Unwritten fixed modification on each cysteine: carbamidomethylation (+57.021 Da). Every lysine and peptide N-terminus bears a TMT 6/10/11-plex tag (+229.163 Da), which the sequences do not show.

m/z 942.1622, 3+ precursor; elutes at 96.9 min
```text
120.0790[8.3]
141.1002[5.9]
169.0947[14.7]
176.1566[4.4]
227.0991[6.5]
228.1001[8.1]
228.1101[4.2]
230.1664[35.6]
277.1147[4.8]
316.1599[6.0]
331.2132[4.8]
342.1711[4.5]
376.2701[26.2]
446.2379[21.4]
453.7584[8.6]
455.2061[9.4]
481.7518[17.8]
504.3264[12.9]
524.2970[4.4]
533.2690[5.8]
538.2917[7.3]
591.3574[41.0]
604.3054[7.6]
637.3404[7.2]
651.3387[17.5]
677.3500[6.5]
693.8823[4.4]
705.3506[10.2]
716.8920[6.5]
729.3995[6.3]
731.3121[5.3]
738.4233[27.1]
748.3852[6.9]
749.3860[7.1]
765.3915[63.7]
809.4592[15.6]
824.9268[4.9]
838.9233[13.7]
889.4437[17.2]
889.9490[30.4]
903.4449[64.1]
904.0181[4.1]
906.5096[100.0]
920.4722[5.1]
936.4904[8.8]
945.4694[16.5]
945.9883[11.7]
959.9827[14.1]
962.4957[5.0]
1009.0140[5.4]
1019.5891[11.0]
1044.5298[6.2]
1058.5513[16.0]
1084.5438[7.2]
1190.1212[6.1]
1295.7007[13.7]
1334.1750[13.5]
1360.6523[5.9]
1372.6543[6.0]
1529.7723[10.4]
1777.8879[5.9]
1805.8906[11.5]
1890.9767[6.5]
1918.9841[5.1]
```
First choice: TDSATTRIPELDFEIPAFSQK 99%
Modified residues: only the fixed ones
Chemical formula: C121[13C]8H204N28[15N]2O40
Theoretical neutral mass: 2823.5060 Da
Precursor error: -14.6 ppm
Matched intensity: 77%
Cleavages seen: 17 of 20
From protein: Zinc finger protein ZPR1 (Zpr1, Q62384)
Protein positions: 120-140
Precursor neutral mass: 2823.465 Da
Matched peaks: 120.0790: imm. F, 141.1002: internal PA-CO, 169.0947: internal PA, 227.0991: internal PE, 230.1664: tag ion, 277.1147: internal FE, 316.1599: internal PAF, 331.2132: b1+, 376.2701: y1+, 446.2379: b2+, 453.7584: y6++, 455.2061: internal PELD, 481.7518: b7++, 504.3264: y2+, 533.2690: b3+, 538.2917: b8++, 591.3574: y3+, 604.3054: b4+, 651.3387: b10++, 705.3506: b5+, 731.3121: internal PELDFE, 738.4233: y4+, 765.3915: b12++, 809.4592: y5+, 838.9233: b13++, 903.4449: b14++, 906.5096: y6+, 936.4904: parent-NH3+++, 945.4694: b7-NH3+, 959.9827: b15++, 962.4957: b7+, 1019.5891: y7+, 1058.5513: b8-NH3+, 1190.1212: y19++, 1295.7007: y9+, 1529.7723: b12+, 1777.8879: a14+, 1805.8906: b14+

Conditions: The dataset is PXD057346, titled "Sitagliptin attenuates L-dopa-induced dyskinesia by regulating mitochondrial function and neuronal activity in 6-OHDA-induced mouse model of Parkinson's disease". Biological source: Mus musculus. Conditions of this sample: run type: fraction series; material: striatum; mixed conditions: vehicle + L-dopa and sitagliptin + L-dopa; fraction: fraction 05. Protease for the digest: trypsin. MS instrument: Orbitrap Exploris 240 | fragmentation: HCD.